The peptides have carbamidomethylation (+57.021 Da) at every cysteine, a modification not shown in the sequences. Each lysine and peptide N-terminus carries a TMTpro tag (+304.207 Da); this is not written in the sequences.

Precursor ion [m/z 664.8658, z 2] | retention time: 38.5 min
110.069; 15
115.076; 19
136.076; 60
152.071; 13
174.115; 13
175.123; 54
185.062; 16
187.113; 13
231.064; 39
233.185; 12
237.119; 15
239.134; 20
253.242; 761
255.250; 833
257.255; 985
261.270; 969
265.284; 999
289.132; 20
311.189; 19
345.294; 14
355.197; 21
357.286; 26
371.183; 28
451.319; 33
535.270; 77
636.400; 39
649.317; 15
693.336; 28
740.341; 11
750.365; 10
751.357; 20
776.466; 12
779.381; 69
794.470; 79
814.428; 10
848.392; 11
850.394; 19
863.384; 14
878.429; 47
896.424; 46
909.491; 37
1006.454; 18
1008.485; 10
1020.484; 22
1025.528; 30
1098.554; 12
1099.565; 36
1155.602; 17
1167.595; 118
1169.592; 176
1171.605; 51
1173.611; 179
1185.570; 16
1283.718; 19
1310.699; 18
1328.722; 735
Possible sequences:
- DDGTGQK (favoured, 70%)
Neutral mass: 1327.717 Da
Fragment annotation: y1 451.32, b2 535.27, y3 636.40, b4 693.34, b5 750.37, y5-H2O 776.47, y5 794.47, b6 878.43, y6 909.49, prec 1328.72

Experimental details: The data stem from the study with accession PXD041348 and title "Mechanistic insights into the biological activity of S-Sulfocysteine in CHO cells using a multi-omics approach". The material is from Cricetulus griseus. The peptides come from proteins digested with trypsin. MS instrument: timsTOF Pro.